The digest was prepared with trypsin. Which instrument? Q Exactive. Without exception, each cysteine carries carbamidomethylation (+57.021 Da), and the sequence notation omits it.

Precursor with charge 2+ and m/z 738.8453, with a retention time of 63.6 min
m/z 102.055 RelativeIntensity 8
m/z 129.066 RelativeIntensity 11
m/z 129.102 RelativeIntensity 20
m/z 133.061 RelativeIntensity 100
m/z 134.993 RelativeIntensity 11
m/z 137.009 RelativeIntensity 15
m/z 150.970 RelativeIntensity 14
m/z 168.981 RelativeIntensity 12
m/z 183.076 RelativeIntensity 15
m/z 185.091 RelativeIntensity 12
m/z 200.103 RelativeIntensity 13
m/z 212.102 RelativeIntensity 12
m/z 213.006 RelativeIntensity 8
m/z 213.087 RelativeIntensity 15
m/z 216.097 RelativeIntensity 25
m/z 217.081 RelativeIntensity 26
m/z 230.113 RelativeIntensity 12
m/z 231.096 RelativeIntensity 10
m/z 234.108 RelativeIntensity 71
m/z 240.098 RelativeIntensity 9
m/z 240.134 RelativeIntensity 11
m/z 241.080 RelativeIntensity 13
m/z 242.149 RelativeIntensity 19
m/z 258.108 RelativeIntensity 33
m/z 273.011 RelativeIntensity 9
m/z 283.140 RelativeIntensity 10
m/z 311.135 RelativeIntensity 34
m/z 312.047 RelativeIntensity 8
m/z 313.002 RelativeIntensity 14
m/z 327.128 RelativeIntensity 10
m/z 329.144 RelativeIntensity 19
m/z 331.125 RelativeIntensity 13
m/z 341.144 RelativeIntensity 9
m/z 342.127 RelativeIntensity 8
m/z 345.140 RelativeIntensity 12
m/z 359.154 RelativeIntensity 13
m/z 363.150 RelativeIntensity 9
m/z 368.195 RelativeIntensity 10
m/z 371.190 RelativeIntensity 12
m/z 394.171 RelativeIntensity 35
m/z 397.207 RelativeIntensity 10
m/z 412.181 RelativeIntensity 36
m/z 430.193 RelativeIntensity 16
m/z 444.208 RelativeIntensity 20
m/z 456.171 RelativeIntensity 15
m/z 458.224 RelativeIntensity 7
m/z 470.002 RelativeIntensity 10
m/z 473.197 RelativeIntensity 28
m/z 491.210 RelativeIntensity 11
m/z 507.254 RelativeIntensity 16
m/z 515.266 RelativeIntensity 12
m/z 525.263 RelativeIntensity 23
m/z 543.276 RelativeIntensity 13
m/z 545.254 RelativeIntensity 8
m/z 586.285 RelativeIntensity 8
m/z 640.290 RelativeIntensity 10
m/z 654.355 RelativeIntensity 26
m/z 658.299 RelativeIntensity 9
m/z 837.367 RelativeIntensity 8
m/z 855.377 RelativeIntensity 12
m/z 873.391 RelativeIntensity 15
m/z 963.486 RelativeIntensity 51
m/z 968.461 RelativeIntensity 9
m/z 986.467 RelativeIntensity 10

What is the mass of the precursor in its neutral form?
The value is 1475.676 Da, the product of (m/z − 1.00728) and 2.

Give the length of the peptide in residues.
Its length is 13 residues.

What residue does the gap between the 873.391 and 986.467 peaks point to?
The two peaks differ by 113.076; this matches leucine or isoleucine (L/I), residue mass 113.084.

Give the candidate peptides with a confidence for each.
EAQTLDSQIQETN [firm]

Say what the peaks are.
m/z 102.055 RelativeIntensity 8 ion a1
m/z 129.066 RelativeIntensity 11 ion n/a
m/z 129.102 RelativeIntensity 20 ion n/a
m/z 133.061 RelativeIntensity 100 ion y1
m/z 134.993 RelativeIntensity 11 ion n/a
m/z 137.009 RelativeIntensity 15 ion n/a
m/z 150.970 RelativeIntensity 14 ion n/a
m/z 168.981 RelativeIntensity 12 ion n/a
m/z 183.076 RelativeIntensity 15 ion b2-H2O
m/z 185.091 RelativeIntensity 12 ion n/a
m/z 200.103 RelativeIntensity 13 ion int AQ
m/z 212.102 RelativeIntensity 12 ion int QT-H2O
m/z 213.006 RelativeIntensity 8 ion n/a
m/z 213.087 RelativeIntensity 15 ion int ET-H2O
m/z 216.097 RelativeIntensity 25 ion y2-H2O
m/z 217.081 RelativeIntensity 26 ion y2-NH3
m/z 230.113 RelativeIntensity 12 ion int QT
m/z 231.096 RelativeIntensity 10 ion int ET
m/z 234.108 RelativeIntensity 71 ion y2
m/z 240.098 RelativeIntensity 9 ion int QE-H2O
m/z 240.134 RelativeIntensity 11 ion n/a
m/z 241.080 RelativeIntensity 13 ion n/a
m/z 242.149 RelativeIntensity 19 ion int QI
m/z 258.108 RelativeIntensity 33 ion int QE
m/z 273.011 RelativeIntensity 9 ion n/a
m/z 283.140 RelativeIntensity 10 ion n/a
m/z 311.135 RelativeIntensity 34 ion b3-H2O
m/z 312.047 RelativeIntensity 8 ion n/a
m/z 313.002 RelativeIntensity 14 ion n/a
m/z 327.128 RelativeIntensity 10 ion n/a
m/z 329.144 RelativeIntensity 19 ion b3
m/z 331.125 RelativeIntensity 13 ion int DSQ
m/z 341.144 RelativeIntensity 9 ion int QET-H2O
m/z 342.127 RelativeIntensity 8 ion n/a
m/z 345.140 RelativeIntensity 12 ion y3-H2O
m/z 359.154 RelativeIntensity 13 ion int QET
m/z 363.150 RelativeIntensity 9 ion y3
m/z 368.195 RelativeIntensity 10 ion n/a
m/z 371.190 RelativeIntensity 12 ion int IQE
m/z 394.171 RelativeIntensity 35 ion n/a
m/z 397.207 RelativeIntensity 10 ion n/a
m/z 412.181 RelativeIntensity 36 ion b4-H2O
m/z 430.193 RelativeIntensity 16 ion b4
m/z 444.208 RelativeIntensity 20 ion int LDSQ
m/z 456.171 RelativeIntensity 15 ion n/a
m/z 458.224 RelativeIntensity 7 ion int QTLD
m/z 470.002 RelativeIntensity 10 ion n/a
m/z 473.197 RelativeIntensity 28 ion y4-H2O
m/z 491.210 RelativeIntensity 11 ion y4
m/z 507.254 RelativeIntensity 16 ion n/a
m/z 515.266 RelativeIntensity 12 ion n/a
m/z 525.263 RelativeIntensity 23 ion b5-H2O
m/z 543.276 RelativeIntensity 13 ion b5
m/z 545.254 RelativeIntensity 8 ion n/a
m/z 586.285 RelativeIntensity 8 ion y5-H2O
m/z 640.290 RelativeIntensity 10 ion b6-H2O
m/z 654.355 RelativeIntensity 26 ion n/a
m/z 658.299 RelativeIntensity 9 ion b6
m/z 837.367 RelativeIntensity 8 ion n/a
m/z 855.377 RelativeIntensity 12 ion b8-H2O
m/z 873.391 RelativeIntensity 15 ion b8
m/z 963.486 RelativeIntensity 51 ion n/a
m/z 968.461 RelativeIntensity 9 ion b9-H2O
m/z 986.467 RelativeIntensity 10 ion b9

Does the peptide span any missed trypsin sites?
Missed sites: 0.